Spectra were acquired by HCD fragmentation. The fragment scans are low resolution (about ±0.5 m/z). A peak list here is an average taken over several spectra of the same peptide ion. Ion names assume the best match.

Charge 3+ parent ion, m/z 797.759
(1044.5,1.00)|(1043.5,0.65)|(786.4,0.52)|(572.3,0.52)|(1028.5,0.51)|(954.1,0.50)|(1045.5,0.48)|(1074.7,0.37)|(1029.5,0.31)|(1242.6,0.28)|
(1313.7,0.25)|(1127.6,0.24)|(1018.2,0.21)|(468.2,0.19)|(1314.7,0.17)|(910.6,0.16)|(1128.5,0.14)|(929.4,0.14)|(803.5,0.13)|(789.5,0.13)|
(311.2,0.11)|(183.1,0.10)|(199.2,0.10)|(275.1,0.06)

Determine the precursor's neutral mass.
2390.255 Da; that is (m/z − 1.00728) times 3.

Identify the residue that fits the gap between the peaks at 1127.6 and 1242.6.
The spacing of 115.0 matches aspartate (D), whose residue mass is 115.0.

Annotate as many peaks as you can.
y7 = 786.4; y9 = 1028.5; y10 = 1127.6; y11 = 1242.6; y12 = 1313.7; y19^2 = 1018.2; y20^2 = 1074.7; b15^2 = 803.5; b4-NH3 or y4-NH3 = 468.2; y5 or b5 = 572.3; y17^2 or b17^2 = 910.6; y18^2 or b18^2 = 954.1; y9 iso1 = 1029.5; y10 iso1 = 1128.5; y12 iso1 = 1314.7

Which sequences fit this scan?
DKLQSLAGQHADVLETLSPNVR
Conf.: 0.99

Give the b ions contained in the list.
b15.

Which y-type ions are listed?
y7, y9, y10, y11, y12, y19 and y20.

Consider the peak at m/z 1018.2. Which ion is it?
The annotation at m/z 1018.2 is y19^2, which stands for the last 19 residues (QSLAGQHADVLETLSPNVR), charge 2+.